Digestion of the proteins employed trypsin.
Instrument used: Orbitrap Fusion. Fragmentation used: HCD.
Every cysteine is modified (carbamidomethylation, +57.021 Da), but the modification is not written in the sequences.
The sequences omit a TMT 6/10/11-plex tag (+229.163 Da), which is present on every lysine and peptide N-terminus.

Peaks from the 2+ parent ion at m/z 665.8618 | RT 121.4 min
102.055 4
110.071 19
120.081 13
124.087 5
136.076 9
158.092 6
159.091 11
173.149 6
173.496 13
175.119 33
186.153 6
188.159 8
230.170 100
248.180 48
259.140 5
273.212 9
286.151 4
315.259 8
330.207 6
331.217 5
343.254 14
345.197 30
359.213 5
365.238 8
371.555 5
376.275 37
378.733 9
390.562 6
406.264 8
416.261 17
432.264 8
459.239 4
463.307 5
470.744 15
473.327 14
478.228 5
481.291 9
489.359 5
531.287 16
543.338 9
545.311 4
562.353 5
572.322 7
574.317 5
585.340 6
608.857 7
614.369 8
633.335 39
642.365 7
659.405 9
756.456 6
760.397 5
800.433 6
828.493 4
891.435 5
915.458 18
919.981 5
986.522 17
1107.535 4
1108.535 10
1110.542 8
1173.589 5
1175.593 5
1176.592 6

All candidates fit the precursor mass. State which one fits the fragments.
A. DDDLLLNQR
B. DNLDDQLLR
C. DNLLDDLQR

The answer is C. Tally of matched b and y ions: 4 for A, 5 for B and 9 for C.

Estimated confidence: 99%
Assignments: 158.092: y1-NH3, 175.119: y1, 230.170: tag ion, 286.151: y2-NH3, 345.197: b1, 416.261: y3, 459.239: b2, 531.287: y4, 572.322: b3, 800.433: b5, 915.458: b6, 986.522: y8